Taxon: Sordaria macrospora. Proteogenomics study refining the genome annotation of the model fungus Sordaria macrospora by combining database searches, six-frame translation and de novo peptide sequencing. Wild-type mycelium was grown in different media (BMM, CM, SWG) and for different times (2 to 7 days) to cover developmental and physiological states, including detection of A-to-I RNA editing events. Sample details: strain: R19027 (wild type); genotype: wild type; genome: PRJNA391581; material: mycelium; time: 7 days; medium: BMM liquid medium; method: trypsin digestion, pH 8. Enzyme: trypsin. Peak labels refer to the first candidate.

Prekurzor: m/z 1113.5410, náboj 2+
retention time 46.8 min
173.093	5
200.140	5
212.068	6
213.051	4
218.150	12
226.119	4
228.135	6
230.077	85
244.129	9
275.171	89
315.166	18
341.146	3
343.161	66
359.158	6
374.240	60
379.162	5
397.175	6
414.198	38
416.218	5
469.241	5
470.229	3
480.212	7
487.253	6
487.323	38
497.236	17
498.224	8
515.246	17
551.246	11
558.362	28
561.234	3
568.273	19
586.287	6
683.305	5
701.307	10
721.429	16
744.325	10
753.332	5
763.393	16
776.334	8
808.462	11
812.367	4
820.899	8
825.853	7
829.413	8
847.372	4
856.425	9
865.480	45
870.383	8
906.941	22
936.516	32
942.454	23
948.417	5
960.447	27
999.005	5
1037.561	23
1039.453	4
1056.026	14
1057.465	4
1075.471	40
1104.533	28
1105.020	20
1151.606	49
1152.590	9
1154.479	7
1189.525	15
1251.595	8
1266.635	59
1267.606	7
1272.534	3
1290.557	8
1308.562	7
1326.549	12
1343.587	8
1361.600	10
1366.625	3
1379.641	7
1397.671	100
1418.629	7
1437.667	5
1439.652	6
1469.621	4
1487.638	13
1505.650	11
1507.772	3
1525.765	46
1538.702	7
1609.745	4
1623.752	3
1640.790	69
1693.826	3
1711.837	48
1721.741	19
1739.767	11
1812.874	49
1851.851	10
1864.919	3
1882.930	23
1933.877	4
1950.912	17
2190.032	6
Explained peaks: 218.150 y2, 275.171 y3, 374.240 y4, 487.323 y5, 558.362 y6, 721.429 y7, 808.462 y8, 865.480 y9, 936.516 y10, 1037.561 y11, 1151.606 y12, 1266.635 y13, 1397.671 y14, 1525.765 y15, 763.393 y15++, 1640.790 y16, 820.899 y16++, 1711.837 y17, 856.425 y17++, 1812.874 y18, 906.941 y18++, 942.454 y19++, 999.005 y20++, 1056.026 y21++, 230.077 b2, 343.161 b3, 414.198 b4, 515.246 b5, 586.287 b6, 701.307 b7, 829.413 b8, 960.447 b9, 1075.471 b10, 1189.525 b11, 1290.557 b12, 1361.600 b13, 1418.629 b14, 1505.650 b15, 753.332 b15++, 1739.767 b17, 870.383 b17++, 200.140 y2-H2O, 1507.772 y15-H2O, 1623.752 y16-NH3, 1693.826 y17-H2O, 212.068 b2-H2O, 213.051 b2-NH3, 397.175 b4-NH3, 497.236 b5-H2O, 498.224 b5-NH3, 568.273 b6-H2O, 683.305 b7-H2O, 812.367 b8-NH3, 1057.465 b10-H2O, 1343.587 b13-H2O, 1487.638 b15-H2O, 744.325 b15-H2O++, 825.853 b16-H2O++, 1721.741 b17-H2O, 1933.877 b19-H2O, 315.166 a3, 487.253 a5, 1104.533 p-H2O++, 1105.020 p-NH3++, 173.093 AT internal, 228.135 NI internal, 244.129 DK internal, 359.158 ATAD internal, 379.162 AGSY internal, 416.218 TADK internal
Ranking:
1. DNIATADKMDNTAGSYALVGAK (high, 99%)
Mods: none | Calculated mass: 2225.0634 Da | Error: +1.8 ppm | Share of listed intensity explained: 88% | Order not fixed by the main ion series: A21-K22